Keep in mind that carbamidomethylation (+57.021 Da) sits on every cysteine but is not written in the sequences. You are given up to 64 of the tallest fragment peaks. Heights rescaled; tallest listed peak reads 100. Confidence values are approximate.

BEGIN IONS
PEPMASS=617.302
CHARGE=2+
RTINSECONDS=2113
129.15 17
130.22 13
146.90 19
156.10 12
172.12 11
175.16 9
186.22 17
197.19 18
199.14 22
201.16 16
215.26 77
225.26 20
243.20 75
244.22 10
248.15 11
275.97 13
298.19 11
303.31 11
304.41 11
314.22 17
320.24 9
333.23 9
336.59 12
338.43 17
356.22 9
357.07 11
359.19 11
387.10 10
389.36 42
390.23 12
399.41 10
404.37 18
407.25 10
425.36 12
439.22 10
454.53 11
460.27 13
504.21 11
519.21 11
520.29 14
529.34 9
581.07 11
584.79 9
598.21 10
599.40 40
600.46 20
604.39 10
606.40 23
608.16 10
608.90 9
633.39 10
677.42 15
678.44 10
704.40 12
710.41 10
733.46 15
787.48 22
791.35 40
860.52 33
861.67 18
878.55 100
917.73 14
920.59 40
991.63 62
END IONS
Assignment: ELISNASDAADK (99%)
Calculated mass: 1232.5885 Da | Intensity explained: 42% | Backbone bonds with an ion: 8 of 11 | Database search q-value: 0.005 | Neutral mass: 1232.589 Da
What each peak is:
878.55 y9
215.26 a2
243.20 b2
991.63 y10
791.35 y8
606.40 y6
225.26 b2-H2O
404.37 y4
338.43 b3-H2O
129.15 y1-H2O
677.42 y7
425.36 b4-H2O
519.21 y5
529.34 a5
333.23 y3
356.22 b3

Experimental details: Proteins were digested with trypsin. MS2 fragmentation method: HCD. The fragment scans are low resolution (about ±0.5 m/z).